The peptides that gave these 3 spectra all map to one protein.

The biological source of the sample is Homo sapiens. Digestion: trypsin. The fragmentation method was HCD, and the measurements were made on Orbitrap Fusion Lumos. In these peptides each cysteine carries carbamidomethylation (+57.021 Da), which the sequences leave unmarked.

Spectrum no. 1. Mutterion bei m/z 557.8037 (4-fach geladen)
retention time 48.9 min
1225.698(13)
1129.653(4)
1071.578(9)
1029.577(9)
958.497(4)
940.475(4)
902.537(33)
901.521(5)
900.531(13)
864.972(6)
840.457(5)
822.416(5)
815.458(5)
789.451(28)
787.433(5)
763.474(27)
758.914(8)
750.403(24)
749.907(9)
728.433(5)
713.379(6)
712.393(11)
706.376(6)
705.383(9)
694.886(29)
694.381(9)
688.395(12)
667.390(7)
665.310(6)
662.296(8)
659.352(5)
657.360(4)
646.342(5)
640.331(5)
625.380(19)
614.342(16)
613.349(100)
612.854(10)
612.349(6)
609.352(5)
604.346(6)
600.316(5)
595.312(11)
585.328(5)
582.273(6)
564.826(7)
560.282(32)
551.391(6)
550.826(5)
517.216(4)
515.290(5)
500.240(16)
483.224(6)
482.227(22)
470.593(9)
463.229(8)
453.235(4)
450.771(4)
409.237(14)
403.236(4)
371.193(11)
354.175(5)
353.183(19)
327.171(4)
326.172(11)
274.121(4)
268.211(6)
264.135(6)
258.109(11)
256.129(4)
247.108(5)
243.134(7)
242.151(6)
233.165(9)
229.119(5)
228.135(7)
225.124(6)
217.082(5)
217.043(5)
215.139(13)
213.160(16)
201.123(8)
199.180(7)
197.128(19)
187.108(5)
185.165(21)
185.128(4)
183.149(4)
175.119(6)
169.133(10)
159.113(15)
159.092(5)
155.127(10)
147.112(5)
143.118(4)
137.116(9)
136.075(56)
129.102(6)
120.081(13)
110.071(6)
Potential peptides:
1. ELQELVQYPVEHPDK[+8.0142]FLK[+8.0142]	99%
Assigned peaks: y1 at 155.127 | y2 at 268.211 | y4 at 551.391 | y6 at 763.474 | y7 at 900.531 | y7(2+) at 450.771 | y8 at 1029.577 | y8(2+) at 515.290 | y9(2+) at 564.826 | y10 at 1225.698 | y10(2+) at 613.349 | y10(3+) at 409.237 | y11(2+) at 694.886 | y12(2+) at 758.914 | b2 at 243.134 | b3 at 371.193 | b4 at 500.240 | b6 at 712.393 | b7 at 840.457 | y1-H2O at 137.116 | y10-H2O(2+) at 604.346 | y12-H2O(2+) at 749.907 | y12-NH3(2+) at 750.403 | b2-H2O at 225.124 | b3-H2O at 353.183 | b4-H2O at 482.227 | b5-H2O at 595.312 | b6-H2O at 694.381 | a2 at 215.139 | PV-CO internal at 169.133 | LV-CO internal at 185.165 | PV internal at 197.128 | VE-CO internal at 201.123 | LV internal at 213.160 | VQ internal at 228.135 | VE internal at 229.119 | LQ internal at 242.151 | QE internal at 258.109 | PVE internal at 326.172 | PVEH internal at 463.229 | PVEHP internal at 560.282 | PDK[+8.0142]FL internal at 609.352 | imm H at 110.071 | imm F at 120.081 | imm Y at 136.075

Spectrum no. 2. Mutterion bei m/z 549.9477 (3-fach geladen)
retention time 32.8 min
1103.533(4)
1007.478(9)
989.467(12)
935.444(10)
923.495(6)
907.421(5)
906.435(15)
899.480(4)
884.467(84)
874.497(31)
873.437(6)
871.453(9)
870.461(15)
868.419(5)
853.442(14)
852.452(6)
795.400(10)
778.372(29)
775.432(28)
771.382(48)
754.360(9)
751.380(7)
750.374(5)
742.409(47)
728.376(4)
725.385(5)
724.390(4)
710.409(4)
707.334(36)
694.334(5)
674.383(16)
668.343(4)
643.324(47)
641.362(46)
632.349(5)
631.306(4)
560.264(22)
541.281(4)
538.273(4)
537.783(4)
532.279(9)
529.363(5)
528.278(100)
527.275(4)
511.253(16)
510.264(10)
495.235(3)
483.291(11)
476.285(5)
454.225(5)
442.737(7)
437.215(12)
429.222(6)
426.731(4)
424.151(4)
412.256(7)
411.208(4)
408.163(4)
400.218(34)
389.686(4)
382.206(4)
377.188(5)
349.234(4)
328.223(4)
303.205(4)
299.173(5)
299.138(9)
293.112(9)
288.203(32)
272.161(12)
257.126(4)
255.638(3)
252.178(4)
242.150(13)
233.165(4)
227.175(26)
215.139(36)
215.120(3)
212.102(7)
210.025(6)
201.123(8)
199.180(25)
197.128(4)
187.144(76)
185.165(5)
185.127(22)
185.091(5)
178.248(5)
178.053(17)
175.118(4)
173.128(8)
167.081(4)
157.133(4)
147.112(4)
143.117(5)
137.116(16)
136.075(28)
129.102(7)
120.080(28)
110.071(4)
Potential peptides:
1. K[+8.0142]YEMFAQTLQQSR[+10.0083]	99%
Assigned peaks: y1 at 185.127 | y2 at 272.161 | y3 at 400.218 | y4 at 528.278 | y5 at 641.362 | y6 at 742.409 | y7 at 870.461 | b3 at 429.222 | b4 at 560.264 | b5 at 707.334 | b6 at 778.372 | b6(2+) at 389.686 | b7 at 906.435 | b8 at 1007.478 | y3-H2O at 382.206 | y4-H2O at 510.264 | y4-NH3 at 511.253 | y4-H2O(2+) at 255.638 | y6-NH3 at 725.385 | y7-H2O at 852.452 | y7-NH3 at 853.442 | y7-H2O(2+) at 426.731 | y8-H2O at 923.495 | b8-H2O at 989.467 | b8-H2O(2+) at 495.235 | b9-NH3 at 1103.533 | a6 at 750.374 | TL-CO internal at 187.144 | TL-H2O internal at 197.128 | TL internal at 215.139 | LQ internal at 242.150 | QQ internal at 257.126 | YE internal at 293.112 | EMF internal at 408.163 | imm F at 120.080 | imm Y at 136.075

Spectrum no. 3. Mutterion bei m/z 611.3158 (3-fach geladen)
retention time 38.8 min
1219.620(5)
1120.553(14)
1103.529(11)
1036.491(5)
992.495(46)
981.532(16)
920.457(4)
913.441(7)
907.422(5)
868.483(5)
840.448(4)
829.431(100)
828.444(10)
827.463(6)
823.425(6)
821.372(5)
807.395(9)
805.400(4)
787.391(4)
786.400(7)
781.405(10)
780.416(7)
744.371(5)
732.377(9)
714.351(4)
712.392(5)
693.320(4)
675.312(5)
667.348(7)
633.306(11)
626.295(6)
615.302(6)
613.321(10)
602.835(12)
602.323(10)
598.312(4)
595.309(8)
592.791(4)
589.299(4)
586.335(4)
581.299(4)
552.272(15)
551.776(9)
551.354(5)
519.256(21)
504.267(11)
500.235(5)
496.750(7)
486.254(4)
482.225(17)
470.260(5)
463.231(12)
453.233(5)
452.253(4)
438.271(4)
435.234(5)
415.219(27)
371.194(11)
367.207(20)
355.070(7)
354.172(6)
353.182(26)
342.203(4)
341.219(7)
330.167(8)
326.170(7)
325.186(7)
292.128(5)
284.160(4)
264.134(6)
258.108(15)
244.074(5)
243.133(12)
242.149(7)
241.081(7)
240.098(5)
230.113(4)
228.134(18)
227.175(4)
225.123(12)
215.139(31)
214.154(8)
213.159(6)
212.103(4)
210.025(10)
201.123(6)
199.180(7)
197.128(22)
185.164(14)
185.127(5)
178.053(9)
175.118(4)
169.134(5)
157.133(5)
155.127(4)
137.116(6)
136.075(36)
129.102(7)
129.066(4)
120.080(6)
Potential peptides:
1. ELQELVQYPVEHPDK[+8.0142]	99%
Assigned peaks: y1 at 155.127 | y3 at 367.207 | y4 at 504.267 | y5 at 633.306 | y6 at 732.377 | y7 at 829.431 | y7(2+) at 415.219 | y8 at 992.495 | y8(2+) at 496.750 | y9 at 1120.553 | y10 at 1219.620 | b2 at 243.133 | b3 at 371.194 | b4 at 500.235 | b5 at 613.321 | b6 at 712.392 | b7 at 840.448 | y1-H2O at 137.116 | y4-H2O at 486.254 | y5-H2O at 615.302 | y9-NH3 at 1103.529 | y9-H2O(2+) at 551.776 | y9-NH3(2+) at 552.272 | y13-H2O(2+) at 786.400 | b2-H2O at 225.123 | b3-H2O at 353.182 | b4-H2O at 482.225 | b5-H2O at 595.309 | b7-NH3 at 823.425 | a2 at 215.139 | PV-CO internal at 169.134 | LV-CO internal at 185.164 | PV internal at 197.128 | LV internal at 213.159 | LQ-CO internal at 214.154 | VQ internal at 228.134 | QE-CO internal at 230.113 | QE-H2O internal at 240.098 | LQ internal at 242.149 | QE internal at 258.108 | QY-CO internal at 264.134 | QY internal at 292.128 | PVE internal at 326.170 | LVQ internal at 341.219 | ELV internal at 342.203 | PVEH internal at 463.231 | QELV internal at 470.260 | PVEHPD internal at 675.312 | imm Y at 136.075

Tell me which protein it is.
Transitional endoplasmic reticulum ATPase (VCP, P55072).

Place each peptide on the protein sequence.
ELQELVQYPVEHPDK (488-502), ELQELVQYPVEHPDKFLK (488-505), KYEMFAQTLQQSR (754-766).

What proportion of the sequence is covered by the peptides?
Sequence coverage is 4% (31 of 806 residues).